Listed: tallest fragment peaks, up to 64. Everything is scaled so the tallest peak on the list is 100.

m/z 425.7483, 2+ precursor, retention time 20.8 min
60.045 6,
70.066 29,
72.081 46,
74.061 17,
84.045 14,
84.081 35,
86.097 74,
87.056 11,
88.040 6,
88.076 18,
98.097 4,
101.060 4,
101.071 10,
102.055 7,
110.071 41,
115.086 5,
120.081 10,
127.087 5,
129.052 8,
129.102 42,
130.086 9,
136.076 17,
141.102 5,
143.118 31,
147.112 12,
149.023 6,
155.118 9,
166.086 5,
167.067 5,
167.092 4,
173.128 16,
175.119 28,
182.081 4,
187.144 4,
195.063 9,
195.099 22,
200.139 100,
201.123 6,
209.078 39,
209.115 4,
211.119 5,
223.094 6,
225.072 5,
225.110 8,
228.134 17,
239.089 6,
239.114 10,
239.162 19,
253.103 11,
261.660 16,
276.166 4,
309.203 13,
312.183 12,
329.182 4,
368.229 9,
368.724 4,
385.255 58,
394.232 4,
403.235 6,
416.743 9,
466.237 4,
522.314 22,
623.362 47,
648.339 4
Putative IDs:
1. [Carbamidomethyl]-GLTHPIR	fair
Annotated peaks: 70.066: Imm-P | 74.061: Imm-T | 86.097: Imm-L/I | 87.056: a1 | 110.071: Imm-H | 175.119: y1 | 200.139: a2 | 211.119: internal TH-CO | 228.134: b2 | 239.114: internal TH | 261.660: y4++ | 312.183: y5++ | 329.182: b3 | 368.229: y3-NH3 | 368.724: y6++ | 385.255: y3 | 416.743: prec-H2O++ | 466.237: b4 | 522.314: y4 | 623.362: y5

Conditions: Recorded for this sample: material: lung. Protease for the digest: trypsin. Acquired with HCD fragmentation.